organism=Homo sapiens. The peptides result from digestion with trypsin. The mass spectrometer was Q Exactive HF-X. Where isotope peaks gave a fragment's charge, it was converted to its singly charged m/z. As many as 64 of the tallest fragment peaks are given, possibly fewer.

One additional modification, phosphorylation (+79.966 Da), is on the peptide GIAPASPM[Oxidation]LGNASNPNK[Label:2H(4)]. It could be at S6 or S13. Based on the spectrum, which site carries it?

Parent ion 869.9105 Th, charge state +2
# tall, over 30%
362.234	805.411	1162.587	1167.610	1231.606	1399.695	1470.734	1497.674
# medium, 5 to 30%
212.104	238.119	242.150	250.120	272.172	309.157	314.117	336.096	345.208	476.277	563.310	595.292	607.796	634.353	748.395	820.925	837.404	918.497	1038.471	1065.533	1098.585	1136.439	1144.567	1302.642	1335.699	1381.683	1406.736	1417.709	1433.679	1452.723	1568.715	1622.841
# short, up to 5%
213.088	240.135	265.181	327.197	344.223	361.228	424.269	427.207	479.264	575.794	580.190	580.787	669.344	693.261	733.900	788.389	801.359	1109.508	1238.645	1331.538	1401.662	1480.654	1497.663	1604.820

Site = S6; peptide = GIAPAS[Phospho]PM[Oxidation]LGNASNPNK[Label:2H(4)]. Agreement with y(8) at 805.411, y(9) at 918.497 and y(11) at 1162.587 is found for S6 but not for S13.

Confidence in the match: very high
Ions assigned: 265.181 -> y(2); 362.234 -> y(3); 476.277 -> y(4); 563.310 -> y(5); 634.353 -> y(6); 748.395 -> y(7); 805.411 -> y(8); 918.497 -> y(9); 1065.533 -> y(10); 1162.587 -> y(11); 1497.674 -> y(14); 1568.715 -> y(15); 242.150 -> b(3); 344.223 -> y(3)-H2O; 345.208 -> y(3)-NH3; 788.389 -> y(8)-NH3; 1098.585 -> y(11)-CH4SO; 1144.567 -> y(11)-H2O; 1231.606 -> y(12)-H3PO4; 1302.642 -> y(13)-H3PO4; 1399.695 -> y(14)-H3PO4; 1433.679 -> y(14)-CH4SO; 1480.654 -> y(14)-NH3; 1470.734 -> y(15)-H3PO4; 479.264 -> b(6)-H3PO4; 820.925 -> precursor-H3PO4++; 212.104 -> int. NP; 240.135 -> int. APA; 336.096 -> int. PAS[Phospho]